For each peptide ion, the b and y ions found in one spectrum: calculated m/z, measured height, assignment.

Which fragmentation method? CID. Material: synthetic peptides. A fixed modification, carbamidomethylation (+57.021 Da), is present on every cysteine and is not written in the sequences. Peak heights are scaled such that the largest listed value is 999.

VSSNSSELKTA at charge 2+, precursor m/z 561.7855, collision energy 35
187.108 171 b2 / 191.103 424 y2 / 274.140 10 b3
281.166 3 y5^2+ / 319.198 726 y3 / 368.198 9 y7^2+
388.183 91 b4 / 425.219 4 y8^2+ / 432.282 349 y4
466.738 58 b9^2+ / 468.735 401 y9^2+ / 475.215 111 b5
512.251 205 y10^2+ / 517.262 677 b10^2+ / 562.247 6 b6
648.356 379 y6 / 691.289 121 b7 / 735.388 320 y7
804.373 466 b8 / 849.431 192 y8 / 932.468 999 b9
936.463 682 y9 / 1023.495 223 y10 / 1033.516 46 b10

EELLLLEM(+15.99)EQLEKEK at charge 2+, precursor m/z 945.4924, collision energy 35
276.155 20 y2 / 372.177 281 b3 / 404.250 269 y3
485.261 305 b4 / 533.293 204 y4 / 590.282 30 y9^2+
598.345 378 b5 / 646.377 300 y5 / 703.366 417 y11^2+
711.429 184 b6 / 759.908 145 y12^2+ / 774.436 322 y6
816.450 507 y13^2+ / 840.471 377 b7 / 872.440 298 b14^2+
880.971 145 y14^2+ / 903.478 672 y7 / 987.507 180 b8
1050.514 589 y8 / 1116.549 315 b9 / 1179.556 970 y9
1244.608 129 b10 / 1292.640 999 y10 / 1357.692 204 b11
1405.724 540 y11 / 1486.734 157 b12 / 1518.808 76 y12
1614.829 32 b13 / 1631.892 42 y13 / 1743.872 140 b14
1760.935 6 y14

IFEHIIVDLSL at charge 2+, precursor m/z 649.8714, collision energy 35
219.134 84 y2 / 261.160 26 b2 / 332.218 42 y3
377.218 13 b6^2+ / 390.202 16 b3 / 426.753 11 b7^2+
447.245 122 y4 / 455.274 30 y8^2+ / 484.266 580 b8^2+
527.261 171 b4 / 540.808 140 b9^2+ / 546.313 150 y5
584.324 586 b10^2+ / 593.329 206 y10^2+ / 640.345 999 b5
659.397 23 y6 / 753.429 177 b6 / 852.498 400 b7
909.540 31 y8 / 967.525 136 b8 / 1038.583 32 y9
1080.609 246 b9 / 1167.641 34 b10 / 1185.651 32 y10

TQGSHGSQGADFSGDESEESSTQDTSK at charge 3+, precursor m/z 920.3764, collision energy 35
328.143 15 b7^2+ / 335.193 89 y3 / 340.167 7 y6^2+
383.682 2 y7^2+ / 392.173 3 b8^2+ / 420.683 7 b9^2+
427.199 8 y8^2+ / 450.219 231 y4 / 456.202 9 b10^2+
511.226 26 b5 / 513.715 84 b11^2+ / 556.241 27 y10^2+
568.247 21 b6 / 578.278 245 y5 / 587.250 116 b12^2+
599.757 17 y11^2+ / 630.766 97 b13^2+ / 655.279 66 b7
659.276 41 b14^2+ / 664.278 22 y12^2+ / 679.326 370 y6
716.790 303 b15^2+ / 721.792 19 y13^2+ / 750.303 111 y14^2+
766.358 646 y7 / 781.311 513 b16^2+ / 783.338 153 b8
793.819 167 y15^2+ / 824.827 270 b17^2+ / 840.359 77 b9
853.390 999 y8 / 867.353 312 y16^2+ / 889.348 439 b18^2+
911.397 247 b10 / 953.870 601 b19^2+ / 960.385 44 y18^2+
982.432 721 y9 / 988.896 391 y19^2+ / 1026.424 350 b11
1040.902 185 b21^2+ / 1052.925 30 y20^2+ / 1091.426 98 b22^2+
1096.441 27 y21^2+ / 1111.475 409 y10 / 1124.952 47 y22^2+
1155.455 328 b23^2+ / 1173.492 287 b12 / 1193.481 41 y23^2+
1198.507 612 y11 / 1212.968 359 b24^2+ / 1236.997 49 y24^2+
1260.524 127 b13 / 1263.492 216 b25^2+ / 1317.545 34 b14
1327.550 176 y12 / 1329.537 14 y26^2+ / 1432.572 66 b15
1442.577 70 y13 / 1499.598 226 y14 / 1561.615 65 b16
1586.630 106 y15 / 1648.647 18 b17 / 1733.698 15 y16
1777.690 11 b18 / 1848.725 7 y17 / 1906.732 8 b19